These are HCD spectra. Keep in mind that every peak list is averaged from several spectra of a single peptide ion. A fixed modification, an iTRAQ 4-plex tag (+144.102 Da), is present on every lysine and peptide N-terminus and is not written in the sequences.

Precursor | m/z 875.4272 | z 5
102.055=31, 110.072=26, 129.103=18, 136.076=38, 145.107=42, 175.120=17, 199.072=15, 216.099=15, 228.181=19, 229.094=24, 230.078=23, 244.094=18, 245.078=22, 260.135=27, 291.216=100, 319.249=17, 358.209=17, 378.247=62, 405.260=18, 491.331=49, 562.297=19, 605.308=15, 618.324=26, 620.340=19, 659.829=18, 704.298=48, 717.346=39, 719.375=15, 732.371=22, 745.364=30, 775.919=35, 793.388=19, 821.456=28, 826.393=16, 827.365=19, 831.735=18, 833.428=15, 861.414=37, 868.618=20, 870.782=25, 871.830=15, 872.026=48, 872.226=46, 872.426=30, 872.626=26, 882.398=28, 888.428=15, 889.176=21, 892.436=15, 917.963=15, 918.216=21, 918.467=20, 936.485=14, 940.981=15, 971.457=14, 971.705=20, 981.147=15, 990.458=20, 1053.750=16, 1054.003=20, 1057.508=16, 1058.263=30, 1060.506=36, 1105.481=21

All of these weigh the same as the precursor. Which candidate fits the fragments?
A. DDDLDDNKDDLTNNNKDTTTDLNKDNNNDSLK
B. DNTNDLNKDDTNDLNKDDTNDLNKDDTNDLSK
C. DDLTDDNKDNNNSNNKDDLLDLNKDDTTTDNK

Final answer: B, DNTNDLNKDDTNDLNKDDTNDLNKDDTNDLSK. Totals of matched b and y ions: 3 for A, 18 for B and 5 for C.

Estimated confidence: high
Annotation: cleaved tag = 145.107 | internal NT = 216.099 | internal ND = 230.078 | b(1) = 260.135 | y(1) = 291.216 | y(2) = 378.247 | y(3) = 491.331 | b(9)^2+ = 659.829 | b(5) = 704.298 | b(10)^2+ = 717.346 | y(10)^2+ = 719.375 | y(11)^2+ = 775.919 | b(17)^3+ = 793.388 | y(6) = 821.456 | b(18)^3+ = 831.735 | y(12)^2+ = 833.428 | y(19)^3+ = 870.782 | precursor-H2O^5+ = 871.830 | precursor-NH3^5+ = 872.026 | precursor-NH3^5+ M+1 = 872.226 | precursor-NH3^5+ M+2 = 872.426 | precursor-NH3^5+ M+3 = 872.626 | b(13)^2+ = 882.398 | y(7)-H2O = 918.467 | y(7) = 936.485 | y(14)^2+ = 940.981 | y(24)^3+ = 1057.508